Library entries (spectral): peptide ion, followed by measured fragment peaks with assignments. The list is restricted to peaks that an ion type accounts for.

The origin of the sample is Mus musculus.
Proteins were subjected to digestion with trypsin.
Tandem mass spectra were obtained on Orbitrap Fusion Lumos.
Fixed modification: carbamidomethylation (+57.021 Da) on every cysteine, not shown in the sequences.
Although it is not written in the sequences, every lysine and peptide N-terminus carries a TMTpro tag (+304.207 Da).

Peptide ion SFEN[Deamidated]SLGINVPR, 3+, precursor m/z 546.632
- 970.529=92 = y9
- 870.413=244 = b5
- 852.403=269 = b5-H2O
- 783.382=195 = b4
- 768.470=260 = y7
- 668.356=283 = b3
- 655.387=1000 = y6
- 539.314=319 = b2
- 511.319=111 = a2
- 485.282=468 = y4
- 392.246=314 = b1
- 305.214=469 = whole tag
- 285.155=130 = internal-GIN
- 272.171=242 = y2
- 255.145=227 = y2-NH3
- 175.119=425 = y1
- 120.081=285 = imm. F
Probability: 0.99